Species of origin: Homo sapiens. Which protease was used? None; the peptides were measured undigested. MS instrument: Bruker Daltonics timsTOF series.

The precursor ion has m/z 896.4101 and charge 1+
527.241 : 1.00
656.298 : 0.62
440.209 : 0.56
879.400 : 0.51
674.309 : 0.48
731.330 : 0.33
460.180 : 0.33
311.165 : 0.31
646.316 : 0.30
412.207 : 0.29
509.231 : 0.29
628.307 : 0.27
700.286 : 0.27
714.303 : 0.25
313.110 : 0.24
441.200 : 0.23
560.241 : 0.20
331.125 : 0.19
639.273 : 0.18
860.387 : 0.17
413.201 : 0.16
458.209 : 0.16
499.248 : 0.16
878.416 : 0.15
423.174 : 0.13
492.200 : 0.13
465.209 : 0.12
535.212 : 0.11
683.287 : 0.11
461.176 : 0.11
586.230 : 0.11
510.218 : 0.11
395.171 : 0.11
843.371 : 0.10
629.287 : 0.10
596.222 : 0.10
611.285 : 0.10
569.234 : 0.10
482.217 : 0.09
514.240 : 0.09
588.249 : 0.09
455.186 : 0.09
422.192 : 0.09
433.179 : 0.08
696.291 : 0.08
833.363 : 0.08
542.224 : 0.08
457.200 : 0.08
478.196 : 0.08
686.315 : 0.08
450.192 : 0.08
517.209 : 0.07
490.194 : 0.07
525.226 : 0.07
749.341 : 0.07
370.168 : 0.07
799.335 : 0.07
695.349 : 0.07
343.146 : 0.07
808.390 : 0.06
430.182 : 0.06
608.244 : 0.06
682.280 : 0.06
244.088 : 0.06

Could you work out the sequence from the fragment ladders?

Precursor: m/z 896.4101; charge: 1+; neutral mass: 895.403 Da.

y ions: C-terminus first, starting mass water plus a proton (19.018):
y 370.168: +351.150 = a stretch that the mass alone does not identify
y 457.200: +87.032 = S
y 586.230: +129.030 = E
y 700.286: +114.056 = N
y 799.335: +99.049 = V
Whole peptide (MH+) minus the last y ion: 97.08 = P

The b ladder begins at 1.007 (a proton) and is read from the N-terminus:
b 311.165: +310.158 = a stretch that the mass alone does not identify
b 440.209: +129.044 = E
b 527.241: +87.032 = S
b 674.309: +147.068 = F
b 731.330: +57.021 = G
Beyond the last b ion, up to the whole peptide (MH+, less water): 147.07 = F

PVNESFGF is the matched peptide, and its calculated mass is 895.408 Da.

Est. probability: 99%
Fragment annotation: 244.088 -> int(NE); 311.165 -> b3; 313.110 -> int(NES-18); 331.125 -> int(NES); 370.168 -> y3; 412.207 -> a4; 422.192 -> b4-18; 423.174 -> b4-17; 430.182 -> int(VNES); 440.209 -> b4; 457.200 -> y4; 499.248 -> a5; 509.231 -> b5-18; 510.218 -> b5-17; 527.241 -> b5; 586.230 -> y5; 646.316 -> a6; 656.298 -> b6-18; 674.309 -> b6; 682.280 -> y6-18; 700.286 -> y6; 714.303 -> b7-17; 731.330 -> b7; 799.335 -> y7; 878.416 -> parent-18; 879.400 -> parent-17